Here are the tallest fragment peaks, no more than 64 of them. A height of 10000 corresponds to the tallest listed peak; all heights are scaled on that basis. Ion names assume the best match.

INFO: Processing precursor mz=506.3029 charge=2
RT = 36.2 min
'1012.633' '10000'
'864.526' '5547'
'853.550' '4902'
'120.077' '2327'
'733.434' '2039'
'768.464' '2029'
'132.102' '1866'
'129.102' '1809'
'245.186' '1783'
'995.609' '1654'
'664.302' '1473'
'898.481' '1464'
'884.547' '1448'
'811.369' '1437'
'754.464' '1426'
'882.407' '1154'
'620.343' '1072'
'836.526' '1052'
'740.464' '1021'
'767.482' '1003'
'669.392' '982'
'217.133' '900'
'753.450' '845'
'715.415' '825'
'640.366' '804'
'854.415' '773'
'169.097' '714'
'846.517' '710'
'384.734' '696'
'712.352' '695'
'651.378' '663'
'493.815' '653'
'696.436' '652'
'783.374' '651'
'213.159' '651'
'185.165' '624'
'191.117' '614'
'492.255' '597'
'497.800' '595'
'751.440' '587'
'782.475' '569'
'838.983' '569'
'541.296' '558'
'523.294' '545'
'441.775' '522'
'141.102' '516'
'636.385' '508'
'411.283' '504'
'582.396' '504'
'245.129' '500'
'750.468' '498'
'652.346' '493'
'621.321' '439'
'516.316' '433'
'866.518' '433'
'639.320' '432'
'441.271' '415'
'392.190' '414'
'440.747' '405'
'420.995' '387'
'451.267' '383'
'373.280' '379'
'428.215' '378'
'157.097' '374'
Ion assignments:
- y1, 132.10
- a2, 217.13
- b2, 245.13
- y2, 245.19
- y3, 373.28
- b6-H2O, 621.32
- b6, 639.32
- y6, 696.44
- y7, 767.48
- y8-H2O, 846.52
- y8, 864.53
Peptide candidates:
  FPASHVKLL 99%
Modifications: none
Precursor mass error: -0.1 ppm
Share of listed intensity explained: 20%
Cleavages seen: 6 of 8
Protein match: Intersectin-2 (ITSN2, Q9NZM3)
Taxon: Homo sapiens
Neutral mass: 1010.591 Da

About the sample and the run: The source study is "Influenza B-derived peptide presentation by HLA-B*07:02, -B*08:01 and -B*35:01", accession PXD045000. Sample organism: Homo sapiens. The sample: strain: C1R.B*07:02; material: B-lymphoblastoid cells; genotype: transfected with HLA-B*07:02; treatment: uninfected; extract: HLA class I peptides immunopurified with W6/32 antibody; fraction: pool 1. The peptides were measured without protease digestion. Acquired on Q Exactive.